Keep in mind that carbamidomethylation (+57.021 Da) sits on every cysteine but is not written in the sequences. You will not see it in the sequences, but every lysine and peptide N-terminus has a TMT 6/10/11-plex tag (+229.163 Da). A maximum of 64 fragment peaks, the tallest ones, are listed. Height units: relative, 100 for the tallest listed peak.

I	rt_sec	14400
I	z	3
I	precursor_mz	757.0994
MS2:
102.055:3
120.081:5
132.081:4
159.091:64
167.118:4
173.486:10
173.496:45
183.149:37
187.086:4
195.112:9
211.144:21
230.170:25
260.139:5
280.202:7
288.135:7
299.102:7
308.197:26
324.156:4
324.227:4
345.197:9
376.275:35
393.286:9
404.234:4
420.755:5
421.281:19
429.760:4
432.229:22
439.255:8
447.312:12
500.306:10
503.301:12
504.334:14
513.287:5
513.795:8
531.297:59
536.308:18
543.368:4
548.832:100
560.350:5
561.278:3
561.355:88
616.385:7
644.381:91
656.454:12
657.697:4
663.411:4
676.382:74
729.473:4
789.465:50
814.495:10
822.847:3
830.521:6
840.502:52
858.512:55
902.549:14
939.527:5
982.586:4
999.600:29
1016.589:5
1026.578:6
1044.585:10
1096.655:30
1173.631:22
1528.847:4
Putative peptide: DSVLLTWEPPIIDGGAK (confidence 99%)
PTMs: only the fixed ones
Elemental formula: C99[13C]8H171N21[15N]2O30
Precursor error: -0.3 ppm
Observed mass: 2268.276 Da
Order not fixed by the main ion series: L5-T6
Matched peaks: imm. E (102.06) | imm. W (159.09) | internal PP-CO (167.12) | internal PI-CO (183.15) | internal PP (195.11) | internal PI (211.14) | intact tag (230.17) | internal TW-CO (260.14) | internal TW (288.14) | internal PPI (308.20) | internal EPP (324.16) | internal PII (324.23) | b1 (345.20) | y1 (376.28) | a2 (404.23) | internal PPII (421.28) | b2 (432.23) | internal PIID (439.26) | y2 (447.31) | y8²⁺ (500.31) | a3 (503.30) | y3 (504.33) | b3-H2O (513.29) | b3 (531.30) | internal PPIID (536.31) | y9²⁺ (548.83) | y4 (561.36) | a4 (616.39) | b4 (644.38) | y5 (676.38) | y6 (789.47) | a6 (830.52) | b6-H2O (840.50) | b6 (858.51) | y7 (902.55) | y8 (999.60) | b7-H2O (1026.58) | b7 (1044.59) | y9 (1096.66) | b8 (1173.63)

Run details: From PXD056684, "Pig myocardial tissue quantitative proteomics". Derived from Sus scrofa domesticus. The sample: strain: Large White; material: myocardial tissue. Digestion enzyme: trypsin. Tandem mass spectra were obtained on Orbitrap Fusion by means of HCD fragmentation.